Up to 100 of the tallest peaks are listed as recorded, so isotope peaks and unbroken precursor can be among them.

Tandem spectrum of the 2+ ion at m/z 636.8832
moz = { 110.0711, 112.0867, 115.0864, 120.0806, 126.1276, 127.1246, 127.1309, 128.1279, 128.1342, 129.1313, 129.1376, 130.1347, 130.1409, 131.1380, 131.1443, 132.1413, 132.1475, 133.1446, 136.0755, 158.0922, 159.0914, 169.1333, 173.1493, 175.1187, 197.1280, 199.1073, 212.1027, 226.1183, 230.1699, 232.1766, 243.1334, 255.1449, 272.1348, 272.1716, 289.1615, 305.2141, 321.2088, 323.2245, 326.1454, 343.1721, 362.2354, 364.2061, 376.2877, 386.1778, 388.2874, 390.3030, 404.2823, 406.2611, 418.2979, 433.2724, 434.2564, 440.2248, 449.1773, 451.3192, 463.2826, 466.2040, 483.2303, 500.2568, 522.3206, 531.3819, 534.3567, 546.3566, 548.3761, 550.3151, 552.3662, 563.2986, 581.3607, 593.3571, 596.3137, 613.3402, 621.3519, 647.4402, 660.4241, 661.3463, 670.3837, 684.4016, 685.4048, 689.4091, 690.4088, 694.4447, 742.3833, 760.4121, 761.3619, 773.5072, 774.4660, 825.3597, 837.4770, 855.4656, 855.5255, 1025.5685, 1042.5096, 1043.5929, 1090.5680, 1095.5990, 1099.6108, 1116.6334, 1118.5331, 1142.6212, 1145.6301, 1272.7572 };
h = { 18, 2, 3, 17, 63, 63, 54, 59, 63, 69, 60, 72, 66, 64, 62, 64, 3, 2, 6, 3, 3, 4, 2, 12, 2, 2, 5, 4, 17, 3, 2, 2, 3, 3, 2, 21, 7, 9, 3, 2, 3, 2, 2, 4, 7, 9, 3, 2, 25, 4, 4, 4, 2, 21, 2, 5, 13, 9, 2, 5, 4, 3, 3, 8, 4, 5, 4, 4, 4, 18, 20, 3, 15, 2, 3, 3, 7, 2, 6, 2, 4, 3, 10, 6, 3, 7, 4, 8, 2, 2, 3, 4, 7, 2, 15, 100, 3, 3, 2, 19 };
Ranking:
- [TMTpro]-IIELPNNR (prob. 0.99)
Mods: a TMTpro tag on the N-terminus | Formula: C50[13C]7H98N14[15N]2O16 | Backbone bonds with an ion: 6 of 7 | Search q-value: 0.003 | Source protein: Apoptotic protease-activating factor 1 (Apaf1, O88879) | Residues: 987-994 | Species: Mus musculus | Observed mass: 1271.752 Da
Peak annotations:
112.0867  R-NH3 immonium
126.1276  tag reporter
127.1246  tag reporter
127.1309  tag reporter
128.1279  tag reporter
128.1342  tag reporter
129.1313  tag reporter
129.1376  tag reporter
130.1347  tag reporter
130.1409  tag reporter
131.1380  tag reporter
131.1443  tag reporter
132.1413  tag reporter
132.1475  tag reporter
133.1446  tag reporter
158.0922  y1-NH3
175.1187  y1
272.1348  y2-NH3
289.1615  y2
305.2141  cleaved tag
326.1454  internal-PNN
386.1778  y3-NH3
390.3030  a1
418.2979  b1
483.2303  y4-NH3
500.2568  y4
531.3819  b2
596.3137  y5-NH3
613.3402  y5
660.4241  b3
742.3833  y6
773.5072  b4
855.4656  y7
1272.7572  parent

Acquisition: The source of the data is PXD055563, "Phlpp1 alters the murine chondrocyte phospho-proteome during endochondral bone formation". The sample was obtained from Mus musculus. Experimental condition: material: chondrocytes; extract: total protein (unenriched); fraction: 09. The protease used was trypsin. Instrument used: Orbitrap Fusion Lumos.